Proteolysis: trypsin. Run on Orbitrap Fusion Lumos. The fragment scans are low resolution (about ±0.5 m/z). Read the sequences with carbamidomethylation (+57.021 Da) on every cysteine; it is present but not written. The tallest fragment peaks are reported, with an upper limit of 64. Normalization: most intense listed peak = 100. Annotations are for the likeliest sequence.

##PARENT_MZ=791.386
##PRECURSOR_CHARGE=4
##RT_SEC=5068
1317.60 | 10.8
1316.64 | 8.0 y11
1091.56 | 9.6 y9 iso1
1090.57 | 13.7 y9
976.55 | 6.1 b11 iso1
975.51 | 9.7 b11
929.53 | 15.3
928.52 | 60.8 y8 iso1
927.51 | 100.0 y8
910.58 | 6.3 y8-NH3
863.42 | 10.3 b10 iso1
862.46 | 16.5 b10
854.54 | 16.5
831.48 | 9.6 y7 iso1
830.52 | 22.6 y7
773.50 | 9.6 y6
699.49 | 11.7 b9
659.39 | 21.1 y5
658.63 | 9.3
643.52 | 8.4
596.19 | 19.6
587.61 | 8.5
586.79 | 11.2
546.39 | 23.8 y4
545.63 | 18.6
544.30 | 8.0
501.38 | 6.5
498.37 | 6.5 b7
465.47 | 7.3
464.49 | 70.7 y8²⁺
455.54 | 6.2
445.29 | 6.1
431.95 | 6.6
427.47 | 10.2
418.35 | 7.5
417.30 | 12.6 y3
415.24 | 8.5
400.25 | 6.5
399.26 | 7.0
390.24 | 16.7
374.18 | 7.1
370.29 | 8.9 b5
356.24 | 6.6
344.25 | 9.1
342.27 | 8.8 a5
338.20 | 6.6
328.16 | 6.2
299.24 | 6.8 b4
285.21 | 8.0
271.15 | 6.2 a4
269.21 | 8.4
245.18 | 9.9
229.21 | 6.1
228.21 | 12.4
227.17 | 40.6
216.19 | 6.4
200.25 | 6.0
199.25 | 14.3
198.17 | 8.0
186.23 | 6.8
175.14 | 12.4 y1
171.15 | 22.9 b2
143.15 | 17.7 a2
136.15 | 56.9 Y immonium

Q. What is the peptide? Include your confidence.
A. VAAGAGASNYINTIAVEDEPEYPGNLELER - 99%

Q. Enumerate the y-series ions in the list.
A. y1, y3, y4, y5, y6, y7, y8, y9 and y11.

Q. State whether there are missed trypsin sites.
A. There are none.

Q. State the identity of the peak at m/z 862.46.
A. The m/z 862.46 peak is b10, meaning the first 10 residues (VAAGAGASNY), charge 1+.

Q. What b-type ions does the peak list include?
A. b2, b4, b5, b7, b9, b10 and b11.